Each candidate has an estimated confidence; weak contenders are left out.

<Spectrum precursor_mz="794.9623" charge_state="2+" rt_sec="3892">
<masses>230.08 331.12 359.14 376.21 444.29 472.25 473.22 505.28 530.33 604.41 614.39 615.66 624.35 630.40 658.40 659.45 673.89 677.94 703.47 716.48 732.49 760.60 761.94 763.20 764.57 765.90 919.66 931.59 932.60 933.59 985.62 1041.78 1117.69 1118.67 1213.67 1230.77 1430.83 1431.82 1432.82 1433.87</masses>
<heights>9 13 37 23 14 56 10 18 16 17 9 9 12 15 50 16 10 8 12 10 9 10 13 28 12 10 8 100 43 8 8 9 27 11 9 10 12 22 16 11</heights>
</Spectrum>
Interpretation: (+229.16)-EIWPMVVEK(+229.16)
Probability: 0.99
Modified residues: a TMT 6/10/11-plex tag on the N-terminus and a TMT 6/10/11-plex tag on K9
Elemental formula: C69[13C]8H123N13[15N]2O18S
Calculated monoisotopic mass: 1587.9100 Da
Bond coverage: 7 of 8
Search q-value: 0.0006
Protein match: Calpain catalytic domain-containing protein (PECAL_4P24700, A0A8J2SWA4)
Organism: Pelagomonas calceolata
Fragment annotation: a1 331.12, b1 359.14, y1 376.21, a2 444.29, b2 472.25, b2 isotope 473.22, y2 505.28, y3 604.41, a3 630.40, b3 658.40, b3 isotope 659.45, y4 703.47, y6 931.59, y6 isotope 932.60, b6 985.62, y7 1117.69, y7 isotope 1118.67, b8 1213.67, y8 1230.77

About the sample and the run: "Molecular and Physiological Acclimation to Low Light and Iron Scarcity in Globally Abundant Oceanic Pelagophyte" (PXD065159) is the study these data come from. The sample was obtained from Pelagomonas calceolata. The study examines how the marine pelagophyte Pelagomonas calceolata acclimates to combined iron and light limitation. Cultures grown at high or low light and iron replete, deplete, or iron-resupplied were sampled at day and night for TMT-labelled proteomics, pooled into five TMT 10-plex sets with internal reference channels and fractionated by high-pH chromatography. The proteins were cleaved with trypsin. Mass spectrometer LTQ Orbitrap Velos, fragmentation CID. Fragment masses are of low resolution, good to about 0.5 m/z.